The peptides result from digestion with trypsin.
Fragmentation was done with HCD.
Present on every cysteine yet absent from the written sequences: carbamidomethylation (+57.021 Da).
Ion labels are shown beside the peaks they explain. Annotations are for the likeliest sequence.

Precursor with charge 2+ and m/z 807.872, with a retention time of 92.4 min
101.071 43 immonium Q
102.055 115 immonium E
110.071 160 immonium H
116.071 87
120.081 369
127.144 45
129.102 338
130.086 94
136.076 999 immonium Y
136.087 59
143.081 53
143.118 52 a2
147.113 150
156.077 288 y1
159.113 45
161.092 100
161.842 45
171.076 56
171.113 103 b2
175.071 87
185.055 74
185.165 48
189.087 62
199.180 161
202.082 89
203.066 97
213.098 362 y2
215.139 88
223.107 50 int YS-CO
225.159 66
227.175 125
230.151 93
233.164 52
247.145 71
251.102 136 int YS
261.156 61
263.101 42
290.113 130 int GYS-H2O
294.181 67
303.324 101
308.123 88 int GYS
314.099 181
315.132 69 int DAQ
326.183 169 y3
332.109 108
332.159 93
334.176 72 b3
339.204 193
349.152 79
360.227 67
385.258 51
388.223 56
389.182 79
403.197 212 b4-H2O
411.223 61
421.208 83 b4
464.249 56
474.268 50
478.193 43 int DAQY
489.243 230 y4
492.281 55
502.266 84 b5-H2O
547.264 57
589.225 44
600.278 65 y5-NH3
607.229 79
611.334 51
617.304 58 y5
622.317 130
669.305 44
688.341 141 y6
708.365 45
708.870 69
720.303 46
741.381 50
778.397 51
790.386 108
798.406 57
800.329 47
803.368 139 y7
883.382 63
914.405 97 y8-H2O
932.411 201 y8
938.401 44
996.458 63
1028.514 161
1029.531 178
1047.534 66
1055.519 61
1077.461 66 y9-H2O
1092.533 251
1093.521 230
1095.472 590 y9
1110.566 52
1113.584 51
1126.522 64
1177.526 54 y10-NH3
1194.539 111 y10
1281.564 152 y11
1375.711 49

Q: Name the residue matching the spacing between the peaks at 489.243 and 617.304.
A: Observed difference: 128.061. Matching residue: glutamine (Q). Residue mass: 128.059.

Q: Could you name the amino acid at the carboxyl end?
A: Histidine (H).

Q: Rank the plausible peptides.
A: LGYSVYEDAQYIGH
Est. probability: 0.99

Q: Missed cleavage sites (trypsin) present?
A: None.

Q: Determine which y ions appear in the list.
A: y1, y2, y3, y4, y5, y6, y7, y8, y9, y10 and y11.